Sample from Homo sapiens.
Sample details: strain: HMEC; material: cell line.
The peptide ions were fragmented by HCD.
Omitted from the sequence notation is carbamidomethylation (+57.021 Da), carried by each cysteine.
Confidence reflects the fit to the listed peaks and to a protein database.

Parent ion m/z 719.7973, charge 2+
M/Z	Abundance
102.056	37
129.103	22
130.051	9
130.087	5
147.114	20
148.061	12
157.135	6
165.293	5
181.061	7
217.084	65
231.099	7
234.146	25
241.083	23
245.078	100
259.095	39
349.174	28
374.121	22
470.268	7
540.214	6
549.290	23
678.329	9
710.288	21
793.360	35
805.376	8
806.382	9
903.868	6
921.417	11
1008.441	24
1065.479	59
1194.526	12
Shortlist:
1) DEEGSQDESLDSK | near certain, 99%
Formula: C55H87N15O30
Monoisotopic mass: 1437.5743 Da
Error: +4.0 ppm
Explained intensity: 85%
Measured neutral mass: 1437.580 Da
Order not fixed by the main ion series: D1-E2, S9-L10
What each peak is: {"imm. E": 102.056, "y_1-H2O": 129.103, "y_1-NH3": 130.087, "y_1": 147.114, "a_2": 217.084, "internal EE-CO": 231.099, "y_2": 234.146, "internal EE-H2O": 241.083, "b_2": 245.078, "internal EE": 259.095, "y_3": 349.174, "b_3": 374.121, "y_5": 549.290, "y_6": 678.329, "y_7": 793.360, "y_8": 921.417, "y_9": 1008.441, "y_10": 1065.479, "y_11": 1194.526}